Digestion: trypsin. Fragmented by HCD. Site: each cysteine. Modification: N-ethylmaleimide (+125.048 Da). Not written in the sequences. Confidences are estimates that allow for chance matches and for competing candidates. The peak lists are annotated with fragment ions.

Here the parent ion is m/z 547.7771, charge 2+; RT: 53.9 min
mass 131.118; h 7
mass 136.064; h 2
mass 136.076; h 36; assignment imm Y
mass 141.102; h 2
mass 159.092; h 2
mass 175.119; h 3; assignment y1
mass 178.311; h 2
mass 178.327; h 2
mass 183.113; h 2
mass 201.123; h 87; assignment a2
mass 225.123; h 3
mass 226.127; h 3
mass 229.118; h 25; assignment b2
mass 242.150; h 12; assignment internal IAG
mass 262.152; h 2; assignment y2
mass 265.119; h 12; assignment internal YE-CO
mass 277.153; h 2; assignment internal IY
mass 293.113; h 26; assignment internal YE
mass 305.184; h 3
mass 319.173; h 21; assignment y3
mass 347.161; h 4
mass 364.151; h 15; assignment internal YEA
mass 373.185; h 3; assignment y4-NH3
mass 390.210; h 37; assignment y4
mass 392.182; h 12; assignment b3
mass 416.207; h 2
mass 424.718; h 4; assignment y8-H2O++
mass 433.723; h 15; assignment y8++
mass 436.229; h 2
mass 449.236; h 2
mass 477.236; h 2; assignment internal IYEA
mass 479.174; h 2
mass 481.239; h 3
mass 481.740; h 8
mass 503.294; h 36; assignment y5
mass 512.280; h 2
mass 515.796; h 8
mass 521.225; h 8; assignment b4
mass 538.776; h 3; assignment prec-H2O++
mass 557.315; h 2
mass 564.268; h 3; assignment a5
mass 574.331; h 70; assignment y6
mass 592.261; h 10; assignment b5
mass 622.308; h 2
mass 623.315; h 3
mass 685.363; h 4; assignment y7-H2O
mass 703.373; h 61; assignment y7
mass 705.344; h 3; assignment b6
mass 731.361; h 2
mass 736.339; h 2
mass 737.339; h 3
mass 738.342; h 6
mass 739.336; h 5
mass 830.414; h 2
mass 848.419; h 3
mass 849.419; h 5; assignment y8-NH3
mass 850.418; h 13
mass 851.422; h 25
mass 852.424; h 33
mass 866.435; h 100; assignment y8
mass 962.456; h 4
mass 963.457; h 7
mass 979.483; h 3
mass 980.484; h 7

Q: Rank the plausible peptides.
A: {"DIYEAIAGSR": "99%"}

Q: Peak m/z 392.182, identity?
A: Ion b3 is the peak at m/z 392.182: the first 3 residues (DIY), charge 1+.

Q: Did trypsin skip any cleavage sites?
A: None present.

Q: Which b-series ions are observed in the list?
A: b2, b3, b4, b5 and b6.